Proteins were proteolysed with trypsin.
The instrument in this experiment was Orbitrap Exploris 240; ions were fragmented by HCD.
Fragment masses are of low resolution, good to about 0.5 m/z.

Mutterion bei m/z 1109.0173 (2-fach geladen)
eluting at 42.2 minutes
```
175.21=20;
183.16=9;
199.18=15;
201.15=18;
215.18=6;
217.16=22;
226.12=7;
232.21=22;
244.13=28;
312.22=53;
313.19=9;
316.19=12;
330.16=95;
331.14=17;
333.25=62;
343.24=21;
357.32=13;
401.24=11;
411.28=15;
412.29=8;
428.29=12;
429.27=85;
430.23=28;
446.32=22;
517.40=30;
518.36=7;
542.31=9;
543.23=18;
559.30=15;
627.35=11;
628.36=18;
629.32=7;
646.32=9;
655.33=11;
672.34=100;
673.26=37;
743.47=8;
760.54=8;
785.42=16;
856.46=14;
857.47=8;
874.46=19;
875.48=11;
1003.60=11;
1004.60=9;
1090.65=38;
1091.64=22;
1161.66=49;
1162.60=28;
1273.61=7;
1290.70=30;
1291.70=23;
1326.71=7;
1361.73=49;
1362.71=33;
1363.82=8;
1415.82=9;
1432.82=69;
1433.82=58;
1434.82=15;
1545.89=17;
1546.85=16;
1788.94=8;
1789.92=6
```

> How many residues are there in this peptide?
21 amino acid residues.

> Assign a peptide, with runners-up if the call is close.
[Acetyl]-ASEVNEIAAEASENNEAITGR
Assignment confidence: high

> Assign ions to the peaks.
672.34 [b6] | 330.16 [b3] | 429.27 [b4] | 1432.82 [y14] | 333.25 [y3] | 1433.82 [y14 isotope] | 312.22 [b3-H2O] | 1161.66 [y11] | 1361.73 [y13] | 1090.65 [y10] | 673.26 [b6 isotope] | 1362.71 [y13 isotope] | 517.40 [y5] | 1290.70 [y12] | 1162.60 [y11 isotope] | 430.23 [b4 isotope] | 1291.70 [y12 isotope] | 446.32 [y4] | 232.21 [y2] | 1091.64 [y10 isotope] | 175.21 [y1] | 874.46 [y8] | 201.15 [b2] | 628.36 [y6-H2O] | 543.23 [b5] | 1545.89 [y15] | 1546.85 [y15 isotope] | 785.42 [b7] | 411.28 [b4-H2O] | 856.46 [b8] | 316.19 [y3-NH3] | 428.29 [y4-H2O] | 1003.60 [y9] | 401.24 [a4] | 655.33 [b6-NH3] | 875.48 [y8 isotope] | 183.16 [b2-H2O] | 1004.60 [y9 isotope] | 743.47 [y7-NH3] | 760.54 [y7] | 1788.94 [y17] | 1326.71 [b13-NH3] | 518.36 [y5 isotope] | 1273.61 [y12-NH3] | 1789.92 [y17 isotope] | 215.18 [y2-NH3]

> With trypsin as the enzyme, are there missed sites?
No site was missed.

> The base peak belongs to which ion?
You are looking at b6 at m/z 672.34, which corresponds to the first 6 residues (ASEVNE), charge 1+.